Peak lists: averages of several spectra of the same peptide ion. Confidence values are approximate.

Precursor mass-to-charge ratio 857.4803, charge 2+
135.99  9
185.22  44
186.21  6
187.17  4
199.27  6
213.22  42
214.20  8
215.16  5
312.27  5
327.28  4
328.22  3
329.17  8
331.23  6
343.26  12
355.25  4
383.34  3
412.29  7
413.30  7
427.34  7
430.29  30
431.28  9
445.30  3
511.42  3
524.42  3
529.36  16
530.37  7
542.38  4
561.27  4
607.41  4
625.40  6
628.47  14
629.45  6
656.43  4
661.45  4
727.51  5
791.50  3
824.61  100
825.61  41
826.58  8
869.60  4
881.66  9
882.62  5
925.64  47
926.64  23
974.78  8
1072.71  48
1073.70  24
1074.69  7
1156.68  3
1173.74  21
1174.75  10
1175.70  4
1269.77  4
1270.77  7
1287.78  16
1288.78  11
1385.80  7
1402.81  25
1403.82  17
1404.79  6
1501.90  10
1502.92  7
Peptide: LVVDNTFTPVVVSPAR
Estimated confidence: 99%
Runners-up: none
Monoisotopic mass: 1712.9461 Da; Intensity explained: 81%; Order not shown by the fragments: L1-V2, P14-R16
Marked peaks: 343.26 [y3]; 430.29 [y4]; 529.36 [y5]; 628.47 [y6]; 727.51 [y7]; 824.61 [y8]; 925.64 [y9]; 1072.71 [y10]; 1173.74 [y11]; 1287.78 [y12]; 1402.81 [y13]; 1501.90 [y14]; 213.22 [b2]; 312.27 [b3]; 427.34 [b4]; 412.29 [y4-H2O]; 511.42 [y5-H2O]; 1156.68 [y11-NH3]; 1269.77 [y12-H2O]; 1270.77 [y12-NH3]; 1385.80 [y13-NH3]; 524.42 [b5-NH3]; 625.40 [b6-NH3]; 185.22 [a2]; 431.28 [y4+i]; 530.37 [y5+i]; 629.45 [y6+i]; 825.61 [y8+i]; 926.64 [y9+i]; 1073.70 [y10+i]; 1174.75 [y11+i]; 1288.78 [y12+i]; 1403.82 [y13+i]; 1502.92 [y14+i]

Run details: Species of origin: Zea mays. Peptides were fragmented with HCD. Fragment tolerance: 0.5 m/z.